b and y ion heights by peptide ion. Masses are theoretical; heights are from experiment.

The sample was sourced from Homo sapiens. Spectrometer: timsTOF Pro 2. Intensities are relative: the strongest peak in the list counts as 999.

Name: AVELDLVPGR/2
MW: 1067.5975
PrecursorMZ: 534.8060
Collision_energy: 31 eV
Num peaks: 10
300.155 526 b3
329.193 679 y3
413.239 416 b4
428.262 230 y4
528.266 437 b5
541.346 987 y5
641.350 553 b6
656.373 999 y6
769.457 796 y7
898.499 604 y8

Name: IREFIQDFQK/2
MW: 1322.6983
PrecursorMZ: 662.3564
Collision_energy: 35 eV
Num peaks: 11
275.171 561 y2
399.235 449 b3
422.240 327 y3
537.267 325 y4
546.303 141 b4
659.388 751 b5
787.446 198 b6
902.473 999 b7
1049.542 387 b8
1054.520 279 y8
1177.600 192 b9

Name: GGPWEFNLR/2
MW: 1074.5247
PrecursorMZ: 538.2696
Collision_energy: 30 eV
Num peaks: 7
402.246 999 y3
527.225 470 b5
549.314 959 y4
674.293 408 b6
678.357 806 y5
864.436 470 y6
961.489 292 y7